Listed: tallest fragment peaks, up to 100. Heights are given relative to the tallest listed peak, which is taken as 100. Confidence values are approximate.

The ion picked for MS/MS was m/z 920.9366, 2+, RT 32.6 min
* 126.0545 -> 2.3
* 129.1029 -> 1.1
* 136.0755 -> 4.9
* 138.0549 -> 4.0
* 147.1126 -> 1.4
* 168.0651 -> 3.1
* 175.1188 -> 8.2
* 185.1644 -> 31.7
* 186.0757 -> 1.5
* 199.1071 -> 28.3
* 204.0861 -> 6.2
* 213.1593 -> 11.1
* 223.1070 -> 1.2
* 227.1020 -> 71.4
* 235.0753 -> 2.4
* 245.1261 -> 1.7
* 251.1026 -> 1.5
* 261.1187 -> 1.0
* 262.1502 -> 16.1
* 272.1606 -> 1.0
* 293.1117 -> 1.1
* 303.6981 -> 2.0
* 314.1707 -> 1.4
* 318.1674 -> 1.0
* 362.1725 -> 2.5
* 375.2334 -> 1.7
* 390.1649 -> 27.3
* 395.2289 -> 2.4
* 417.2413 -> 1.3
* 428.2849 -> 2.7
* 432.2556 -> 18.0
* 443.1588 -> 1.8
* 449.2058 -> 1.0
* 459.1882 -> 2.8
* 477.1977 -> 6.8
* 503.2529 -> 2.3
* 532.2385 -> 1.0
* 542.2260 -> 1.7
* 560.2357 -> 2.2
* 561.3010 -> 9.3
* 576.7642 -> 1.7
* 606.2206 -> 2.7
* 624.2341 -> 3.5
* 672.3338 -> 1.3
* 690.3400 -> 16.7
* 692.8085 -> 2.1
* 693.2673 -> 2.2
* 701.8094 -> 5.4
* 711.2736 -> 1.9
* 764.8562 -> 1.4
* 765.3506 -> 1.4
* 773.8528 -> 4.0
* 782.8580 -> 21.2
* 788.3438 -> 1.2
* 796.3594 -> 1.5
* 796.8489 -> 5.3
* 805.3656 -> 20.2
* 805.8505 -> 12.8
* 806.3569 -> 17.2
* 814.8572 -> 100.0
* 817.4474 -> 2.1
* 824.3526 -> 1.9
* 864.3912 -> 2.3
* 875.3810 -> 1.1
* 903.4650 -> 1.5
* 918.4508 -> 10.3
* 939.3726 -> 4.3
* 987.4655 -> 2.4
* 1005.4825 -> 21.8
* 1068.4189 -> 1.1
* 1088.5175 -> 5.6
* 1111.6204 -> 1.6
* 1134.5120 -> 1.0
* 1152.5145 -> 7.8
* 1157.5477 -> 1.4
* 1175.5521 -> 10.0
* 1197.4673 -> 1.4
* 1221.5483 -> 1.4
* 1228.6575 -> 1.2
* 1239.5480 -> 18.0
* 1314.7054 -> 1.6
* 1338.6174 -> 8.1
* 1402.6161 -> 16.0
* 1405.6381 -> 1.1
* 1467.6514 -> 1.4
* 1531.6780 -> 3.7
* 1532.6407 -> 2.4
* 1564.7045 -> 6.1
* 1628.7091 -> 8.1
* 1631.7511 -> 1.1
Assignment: LVPEYSM[Oxidation]SLDEEGISR
Posterior probability: 0.99
Formula: C78H125N19O30S | Mass error: +1.4 ppm | Share of listed intensity explained: 86% | Cleavages seen: 14 of 15
Matched peaks: y1 175.1188; y2 262.1502; y3 375.2334; y4 432.2556; y5 561.3010; y6 690.3400; y7 805.3656; y8 918.4508; y9 1005.4825; y10 1152.5145; y10 2+ 576.7642; y11 1239.5480; y12 1402.6161; y12 2+ 701.8094; y14 1628.7091; y14 2+ 814.8572; y15 2+ 864.3912; b2 213.1593; y2-NH3 245.1261; y6-H2O 672.3338; y7-NH3 788.3438; y9-H2O 987.4655; y10-CH4SO 1088.5175; y10-H2O 1134.5120; y11-CH4SO 1175.5521; y11-H2O 1221.5483; y12-CH4SO 1338.6174; y12-H2O 2+ 692.8085; y13-CH4SO 1467.6514; y14-CH4SO 1564.7045; y14-CH4SO 2+ 782.8580; y14-H2O 2+ 805.8505; a2 185.1644; int(PE-CO) 199.1071; int(YS-CO) 223.1070; int(PE) 227.1020; int(SM[Oxidation]) 235.0753; int(YS) 251.1026; int(EY) 293.1117; int(PEY) 390.1649; int(PEYS) 477.1977; int(PEYSM[Oxidation]) 624.2341; immonium Y 136.0755; y14-H2O 2+ isotope 806.3569

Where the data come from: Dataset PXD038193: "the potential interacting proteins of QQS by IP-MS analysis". The sample under study is from Arabidopsis thaliana. Experimental condition: material: anthers; time: flower stage 12-15; genotype: QQS overexpression (35S:QQS-Flag); extract: anti-FLAG immunoprecipitation. The sample was digested using trypsin. Spectra from LTQ, fragmentation method HCD.